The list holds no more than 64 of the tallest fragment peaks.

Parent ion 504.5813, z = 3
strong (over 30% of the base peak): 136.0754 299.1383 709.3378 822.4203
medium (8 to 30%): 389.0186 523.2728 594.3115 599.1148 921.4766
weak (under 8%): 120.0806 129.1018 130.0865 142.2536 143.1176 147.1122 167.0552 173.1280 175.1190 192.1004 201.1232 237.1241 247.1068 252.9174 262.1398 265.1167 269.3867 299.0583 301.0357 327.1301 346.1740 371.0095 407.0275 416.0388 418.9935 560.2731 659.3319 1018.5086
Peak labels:
- 175.1190: y1 +R
- 523.2728: y4 +PGH[+57.0215]
- 262.1398: y4 2+
- 594.3115: y5 +A
- 709.3378: y6 +D
- 822.4203: y7 +I
- 327.1301: b2 +YY
- 299.1383: a2
- 173.1280: TV-CO internal
- 201.1232: TV internal
- 237.1241: YT-CO internal
- 247.1068: YT-H2O internal
- 265.1167: YT internal
- 136.0754: immonium Y
Match: YYYTVIDAPGH[+57.0215]R (0.70)

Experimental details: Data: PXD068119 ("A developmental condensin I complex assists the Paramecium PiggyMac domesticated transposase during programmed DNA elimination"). Source organism: Paramecium tetraurelia. Proteins were digested with trypsin. What were the spectra measured on? timsTOF Pro 2.